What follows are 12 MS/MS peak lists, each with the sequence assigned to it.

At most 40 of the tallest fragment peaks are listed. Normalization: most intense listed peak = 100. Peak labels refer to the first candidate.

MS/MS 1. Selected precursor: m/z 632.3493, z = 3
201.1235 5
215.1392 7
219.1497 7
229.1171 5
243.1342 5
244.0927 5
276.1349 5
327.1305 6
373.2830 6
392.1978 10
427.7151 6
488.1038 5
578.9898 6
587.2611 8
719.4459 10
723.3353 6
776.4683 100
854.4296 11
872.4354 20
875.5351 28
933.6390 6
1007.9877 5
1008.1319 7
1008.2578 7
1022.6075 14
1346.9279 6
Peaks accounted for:
373.2830 → y3+ +LIK
719.4459 → y6+ +AFQ
776.4683 → y7+ +G
875.5351 → y8+ +V
1022.6075 → y9+ +F
243.1342 → b2+ +LE
587.2611 → b5+ +DQT
872.4354 → b8+ +LTA
854.4296 → b8-H2O+
215.1392 → a2+
244.0927 → int DQ
276.1349 → int FQ
Putative peptide: LEDQTLTAFVGAFQLIK at M+1 (prob. 90%)

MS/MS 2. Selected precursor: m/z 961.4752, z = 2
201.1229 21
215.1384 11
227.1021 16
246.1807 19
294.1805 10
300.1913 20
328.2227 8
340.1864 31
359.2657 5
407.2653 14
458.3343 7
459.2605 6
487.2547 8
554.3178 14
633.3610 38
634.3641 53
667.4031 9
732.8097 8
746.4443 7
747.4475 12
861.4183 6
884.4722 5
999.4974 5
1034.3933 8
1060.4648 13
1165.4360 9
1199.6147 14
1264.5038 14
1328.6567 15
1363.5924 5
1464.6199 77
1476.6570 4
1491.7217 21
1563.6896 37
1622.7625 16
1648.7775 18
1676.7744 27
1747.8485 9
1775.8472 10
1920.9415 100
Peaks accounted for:
246.1807 → y2+ +VK
359.2657 → y3+ +I
458.3343 → y4+ +V
999.4974 → y9+
1199.6147 → y11+ +SL
1328.6567 → y12+ +E
1491.7217 → y13+ +Y
1622.7625 → y14+ +M
861.4183 → y15++ +V
201.1229 → b2+ +SL
300.1913 → b3+ +V
1060.4648 → b9+
1464.6199 → b13+
1563.6896 → b14+ +V
1676.7744 → b15+ +I
1775.8472 → b16+ +V
1648.7775 → a15+
1747.8485 → a16+
Putative peptide: SLVMYESLDSTTDVIVK, carrying a sodium ion in place of a proton (+21.982 Da) at an undetermined site (prob. 90%)

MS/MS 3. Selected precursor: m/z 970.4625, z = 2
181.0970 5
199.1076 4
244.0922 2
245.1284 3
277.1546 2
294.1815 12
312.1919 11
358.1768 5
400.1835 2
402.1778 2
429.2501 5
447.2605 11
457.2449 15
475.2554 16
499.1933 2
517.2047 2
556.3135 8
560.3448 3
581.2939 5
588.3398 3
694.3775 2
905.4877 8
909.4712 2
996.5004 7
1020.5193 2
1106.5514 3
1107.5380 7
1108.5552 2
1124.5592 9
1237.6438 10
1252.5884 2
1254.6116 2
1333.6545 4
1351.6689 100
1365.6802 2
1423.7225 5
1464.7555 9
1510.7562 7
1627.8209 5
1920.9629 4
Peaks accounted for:
294.1815 → y2+ +FK
581.2939 → y5+ +GTE
694.3775 → y6+ +L
909.4712 → y8+ +NT
996.5004 → y9+ +S
1124.5592 → y10+ +Q
1237.6438 → y11+ +I
1423.7225 → y12+ +W
1510.7562 → y13+ +S
244.0922 → b3+ +N[Deamidated]GA
517.2047 → b5+ +WS
277.1546 → y2-NH3+
1106.5514 → y10-H2O+
1107.5380 → y10-NH3+
499.1933 → b5-H2O+
402.1778 → int GAWS
Putative peptide: N[Deamidated]GAWSWIQSNTLGTEFK (prob. 95%)

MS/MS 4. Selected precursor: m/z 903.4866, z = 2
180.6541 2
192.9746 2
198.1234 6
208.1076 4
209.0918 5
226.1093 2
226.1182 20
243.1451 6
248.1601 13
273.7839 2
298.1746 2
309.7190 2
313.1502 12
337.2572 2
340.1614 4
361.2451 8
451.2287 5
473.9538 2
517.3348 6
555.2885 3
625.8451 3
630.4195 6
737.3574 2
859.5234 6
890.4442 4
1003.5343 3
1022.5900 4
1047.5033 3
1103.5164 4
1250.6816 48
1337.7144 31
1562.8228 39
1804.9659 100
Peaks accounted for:
248.1601 → y2+ +TK
361.2451 → y3+ +L
517.3348 → y5+ +GV
630.4195 → y6+ +L
859.5234 → y8+ +TQ
1022.5900 → y9+ +Y
1250.6816 → y11+ +PM
625.8451 → y11++
1337.7144 → y12+ +S
1562.8228 → y14+ +PQ
243.1451 → b2+ +KN
555.2885 → b5+ +PQS
1047.5033 → b9+
226.1182 → b2-NH3+
451.2287 → b4-NH3+
1804.9659 → precursor+
313.1502 → int PQS
340.1614 → int NPQ
Putative peptide: KNPQSPMYTQLGVLTK at M+1 (prob. 99%)

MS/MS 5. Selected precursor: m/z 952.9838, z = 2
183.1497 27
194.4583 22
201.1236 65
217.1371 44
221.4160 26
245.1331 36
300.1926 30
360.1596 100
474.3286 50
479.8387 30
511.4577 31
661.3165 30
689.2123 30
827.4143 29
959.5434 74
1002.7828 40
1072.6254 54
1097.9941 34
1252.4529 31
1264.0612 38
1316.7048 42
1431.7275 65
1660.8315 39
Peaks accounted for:
474.3286 → y4+
959.5434 → y8+
1072.6254 → y9+ +L
1316.7048 → y11+ +DE
1431.7275 → y12+ +D
245.1331 → b2+ +LM
360.1596 → b3+ +D
217.1371 → a2+
Putative peptide: LMDIDDELNELETLIK at M+1 (prob. 90%)

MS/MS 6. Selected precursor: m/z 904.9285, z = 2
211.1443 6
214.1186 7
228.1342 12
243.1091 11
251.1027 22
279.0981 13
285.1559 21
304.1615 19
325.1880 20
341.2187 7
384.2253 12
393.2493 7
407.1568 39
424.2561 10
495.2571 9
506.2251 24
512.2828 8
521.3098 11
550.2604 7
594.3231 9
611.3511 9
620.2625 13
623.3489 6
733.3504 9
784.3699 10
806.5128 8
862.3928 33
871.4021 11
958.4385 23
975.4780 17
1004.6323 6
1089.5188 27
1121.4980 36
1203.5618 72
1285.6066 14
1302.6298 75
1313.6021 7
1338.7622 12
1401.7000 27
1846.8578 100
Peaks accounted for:
304.1615 → y2+ +ER
620.2625 → y5+ +NSD
733.3504 → y6+ +I
862.3928 → y7+ +E
975.4780 → y8+ +I
1089.5188 → y9+ +N
1203.5618 → y10+ +N
1401.7000 → y12+ +VV
279.0981 → b2+ +DY
407.1568 → b3+ +Q
506.2251 → b4+ +V
1302.6298 → b11+
1285.6066 → b11-NH3+
251.1027 → a2+
214.1186 → int VN
228.1342 → int QV
Putative peptide: DYQVVNNIEINSDER at M+1 (prob. 99%)

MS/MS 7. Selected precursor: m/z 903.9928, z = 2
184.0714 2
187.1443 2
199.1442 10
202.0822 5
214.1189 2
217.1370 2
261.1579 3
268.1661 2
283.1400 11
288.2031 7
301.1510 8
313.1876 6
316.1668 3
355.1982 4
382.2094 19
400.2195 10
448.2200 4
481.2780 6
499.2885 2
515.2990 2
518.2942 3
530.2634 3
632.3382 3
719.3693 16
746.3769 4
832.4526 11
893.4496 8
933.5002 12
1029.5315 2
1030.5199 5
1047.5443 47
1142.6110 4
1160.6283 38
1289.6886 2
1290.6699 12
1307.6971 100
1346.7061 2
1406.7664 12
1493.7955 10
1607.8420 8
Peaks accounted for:
288.2031 → y2+ +LR
518.2942 → y4+ +TE
632.3382 → y5+ +N
719.3693 → y6+ +S
832.4526 → y7+ +I
933.5002 → y8+ +T
1047.5443 → y9+ +N
1160.6283 → y10+ +I
1307.6971 → y11+ +F
1406.7664 → y12+ +V
1493.7955 → y13+ +S
1607.8420 → y14+ +N
199.1442 → b2+ +VV
313.1876 → b3+ +N
400.2195 → b4+ +S
499.2885 → b5+ +V
1029.5315 → y9-H2O+
1030.5199 → y9-NH3+
1142.6110 → y10-H2O+
1289.6886 → y11-H2O+
1290.6699 → y11-NH3+
382.2094 → b4-H2O+
481.2780 → b5-H2O+
184.0714 → int NS-H2O
202.0822 → int NS
214.1189 → int VN
261.1579 → int FI
283.1400 → int VNS-H2O
301.1510 → int VNS
448.2200 → int NSVF
Putative peptide: VVNSVFINTISNTELR at M+1 (prob. 99%)

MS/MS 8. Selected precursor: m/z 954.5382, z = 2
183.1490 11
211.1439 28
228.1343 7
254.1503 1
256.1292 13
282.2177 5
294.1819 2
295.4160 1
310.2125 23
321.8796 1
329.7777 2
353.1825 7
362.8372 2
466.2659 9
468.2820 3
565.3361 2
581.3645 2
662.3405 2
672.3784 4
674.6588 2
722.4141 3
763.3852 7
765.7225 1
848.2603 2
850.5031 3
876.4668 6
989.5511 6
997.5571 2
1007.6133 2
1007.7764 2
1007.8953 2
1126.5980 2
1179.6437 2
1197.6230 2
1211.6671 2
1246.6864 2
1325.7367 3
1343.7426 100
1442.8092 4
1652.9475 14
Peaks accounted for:
662.3405 → y6+
763.3852 → y7+ +T
876.4668 → y8+ +I
989.5511 → y9+ +L
1246.6864 → y12+ +GSL
1343.7426 → y13+ +P
672.3784 → y13++
1442.8092 → y14+ +V
1652.9475 → y16+ +PL
256.1292 → b3+ +[Formyl]-AGV
353.1825 → b4+ +P
466.2659 → b5+ +L
565.3361 → b6+ +V
1325.7367 → y13-H2O+
228.1343 → a3+
183.1490 → int PL-CO
211.1439 → int PL
254.1503 → int GVP
310.2125 → int VPL
468.2820 → int PGSLL
581.3645 → int PGSLLI
Putative peptide: [Formyl]-AGVPLVPGSLLITSVEEAK (prob. 85%)

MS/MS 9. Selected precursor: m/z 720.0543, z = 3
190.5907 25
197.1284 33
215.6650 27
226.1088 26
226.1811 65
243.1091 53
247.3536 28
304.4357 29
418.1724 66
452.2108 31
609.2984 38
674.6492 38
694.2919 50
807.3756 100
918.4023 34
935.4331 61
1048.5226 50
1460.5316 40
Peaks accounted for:
694.2919 → y6+
807.3756 → y7+ +L
935.4331 → y8+ +Q
1048.5226 → y9+ +L
243.1091 → b2+ +NQ
918.4023 → y8-NH3+
197.1284 → int PV
Putative peptide: NQLLPVISMLLQLDSTDEK at M+1 (prob. 90%)

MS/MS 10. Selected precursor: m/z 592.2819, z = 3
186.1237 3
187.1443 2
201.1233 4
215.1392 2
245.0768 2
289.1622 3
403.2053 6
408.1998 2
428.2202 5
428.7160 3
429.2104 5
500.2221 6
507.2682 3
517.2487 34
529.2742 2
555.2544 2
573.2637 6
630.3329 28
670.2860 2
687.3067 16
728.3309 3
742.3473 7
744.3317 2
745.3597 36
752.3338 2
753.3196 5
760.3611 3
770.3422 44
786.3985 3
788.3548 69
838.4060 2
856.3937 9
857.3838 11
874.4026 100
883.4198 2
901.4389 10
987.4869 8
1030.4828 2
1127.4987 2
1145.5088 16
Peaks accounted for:
289.1622 → y2+ +NR
403.2053 → y3+ +N
517.2487 → y4+ +N
630.3329 → y5+ +I
745.3597 → y6+ +D
874.4026 → y7+ +E
987.4869 → y8+ +I
186.1237 → b2+ +KG
429.2104 → b4+ +QN[Deamidated]
573.2637 → b6+ +GS
687.3067 → b7+ +N
788.3548 → b8+ +T
901.4389 → b9+ +I
1030.4828 → b10+ +E
1145.5088 → b11+ +D
500.2221 → y4-NH3+
728.3309 → y6-NH3+
856.3937 → y7-H2O+
857.3838 → y7-NH3+
555.2544 → b6-H2O+
670.2860 → b7-NH3+
770.3422 → b8-H2O+
883.4198 → b9-H2O+
1127.4987 → b11-H2O+
760.3611 → a8+
187.1443 → int TI-CO
215.1392 → int TI
245.0768 → int ED
Putative peptide: KGQN[Deamidated]GSNTIEDINNNR (prob. 95%)

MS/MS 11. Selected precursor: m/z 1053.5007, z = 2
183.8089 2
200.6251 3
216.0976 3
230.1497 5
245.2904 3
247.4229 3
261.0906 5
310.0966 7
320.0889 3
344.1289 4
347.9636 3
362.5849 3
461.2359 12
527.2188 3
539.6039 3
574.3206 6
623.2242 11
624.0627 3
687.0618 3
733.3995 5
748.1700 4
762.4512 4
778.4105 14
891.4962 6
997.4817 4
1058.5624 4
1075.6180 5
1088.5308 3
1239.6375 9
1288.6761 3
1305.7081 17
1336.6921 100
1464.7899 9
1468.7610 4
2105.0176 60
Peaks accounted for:
461.2359 → y4+
574.3206 → y5+ +I
778.4105 → y7+ +GF
891.4962 → y8+ +L
1075.6180 → y10+ +AL
1305.7081 → y12+ +TE
1468.7610 → y13+ +Y
1288.6761 → y12-NH3+
Putative peptide: GSSGM[Oxidation]NSYTEALLGFIANEK at M+1 (prob. 90%)

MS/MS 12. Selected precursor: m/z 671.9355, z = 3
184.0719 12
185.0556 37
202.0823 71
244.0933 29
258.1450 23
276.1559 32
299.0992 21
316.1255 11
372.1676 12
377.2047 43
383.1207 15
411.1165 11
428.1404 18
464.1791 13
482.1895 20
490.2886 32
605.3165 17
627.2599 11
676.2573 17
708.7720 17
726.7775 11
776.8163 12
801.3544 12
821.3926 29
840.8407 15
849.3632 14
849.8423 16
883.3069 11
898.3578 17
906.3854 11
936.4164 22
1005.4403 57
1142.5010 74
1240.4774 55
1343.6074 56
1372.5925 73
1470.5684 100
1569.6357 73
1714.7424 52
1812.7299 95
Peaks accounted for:
276.1559 → y2+ +EK
377.2047 → y3+ +T
490.2886 → y4+ +L
605.3165 → y5+ +D
821.3926 → y7+ +SE
936.4164 → y8+ +D
1240.4774 → y10+ +HS[Phospho]
1470.5684 → y12+ +TE
1569.6357 → y13+ +V
849.8423 → y14++ +E
1812.7299 → y15+ +N
202.0823 → b2+ +SN
316.1255 → b3+ +N
258.1450 → y2-H2O+
1005.4403 → y9-H3PO4+
1142.5010 → y10-H3PO4+
676.2573 → y11-H2O++
1372.5925 → y12-H3PO4+
726.7775 → y12-H2O++
840.8407 → y14-H2O++
1714.7424 → y15-H3PO4+
898.3578 → y15-NH3++
184.0719 → b2-H2O+
185.0556 → b2-NH3+
299.0992 → b3-NH3+
428.1404 → b4-NH3+
244.0933 → int NE
Putative peptide: SNNEVTEHS[Phospho]DSEDLTEK (prob. 98%)

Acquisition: This one is from Saccharomyces cerevisiae. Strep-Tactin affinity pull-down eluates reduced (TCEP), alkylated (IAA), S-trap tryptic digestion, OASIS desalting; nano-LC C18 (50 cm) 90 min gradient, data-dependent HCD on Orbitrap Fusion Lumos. Protein digestion was performed with trypsin. The measurements were made on Orbitrap Fusion Lumos. Processing: isotope clusters collapsed and converted to charge 1; other peaks left as measured.